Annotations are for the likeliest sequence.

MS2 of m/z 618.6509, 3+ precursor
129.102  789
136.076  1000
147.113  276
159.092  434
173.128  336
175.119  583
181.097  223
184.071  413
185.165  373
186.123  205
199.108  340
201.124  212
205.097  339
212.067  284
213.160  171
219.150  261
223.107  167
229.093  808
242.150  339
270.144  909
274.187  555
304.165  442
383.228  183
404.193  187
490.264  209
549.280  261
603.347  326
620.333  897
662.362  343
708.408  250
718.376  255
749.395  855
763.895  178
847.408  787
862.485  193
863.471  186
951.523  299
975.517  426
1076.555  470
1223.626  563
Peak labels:
y(1) 175.12
y(2) 274.19
y(4) 490.26
y(5) 603.35
y(6) 718.38
y(7) 847.41
y(8) 975.52
y(9) 1076.56
y(10) 1223.63
y(13)++ 763.90
b(2) 229.09
b(2)-NH3 212.07
internal VGF 304.17
Leading candidate: NNVGFVFTKEDLSEVR
How sure: 0.99
Modifications: none | Calculated monoisotopic mass: 1852.9319 Da | Mass error: -0.6 ppm | Taxon: Elysia crispata | Observed mass: 1852.931 Da | Order taken from the database: G4-V6, S13-E14

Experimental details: Sample origin: Elysia crispata. The sample: material: mucus; time: adult. Proteolysis: trypsin. Setup: Q Exactive, HCD.